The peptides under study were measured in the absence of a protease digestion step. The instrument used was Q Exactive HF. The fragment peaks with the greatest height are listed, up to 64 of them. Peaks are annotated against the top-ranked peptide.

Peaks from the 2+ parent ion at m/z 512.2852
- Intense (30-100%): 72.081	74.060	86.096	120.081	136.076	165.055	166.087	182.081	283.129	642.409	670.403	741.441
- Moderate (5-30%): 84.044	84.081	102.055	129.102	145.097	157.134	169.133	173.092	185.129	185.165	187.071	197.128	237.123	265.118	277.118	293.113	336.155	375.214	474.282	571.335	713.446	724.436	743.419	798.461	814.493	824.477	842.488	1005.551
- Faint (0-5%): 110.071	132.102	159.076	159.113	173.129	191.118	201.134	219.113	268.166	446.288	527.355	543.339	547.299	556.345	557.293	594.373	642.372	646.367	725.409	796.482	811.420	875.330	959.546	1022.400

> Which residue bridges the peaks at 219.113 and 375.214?
Delta = 156.101; match: arginine (R) (residue mass 156.101).

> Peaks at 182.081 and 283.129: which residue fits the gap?
The two peaks differ by 101.048; this matches threonine (T), residue mass 101.048.

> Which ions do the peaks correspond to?
V immonium 72.081 | T immonium 74.060 | F immonium 120.081 | Y immonium 136.076 | internal AT-CO 145.097 | internal VP-CO 169.133 | internal AT 173.092 | y1 182.081 | a2 191.118 | internal VP 197.128 | b2 219.113 | y2-H2O 265.118 | internal PVA 268.166 | y2 283.129 | y3-H2O 336.155 | b3 375.214 | a4 446.288 | b4 474.282 | a5 543.339 | b5 571.335 | a6 642.409 | b6 670.403 | a7 713.446 | b7 741.441 | a8 814.493 | b8-H2O 824.477 | b8 842.488

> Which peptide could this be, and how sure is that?
FARVPVATY
Match probability: 99%

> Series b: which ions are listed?
b2, b3, b4, b5, b6, b7 and b8.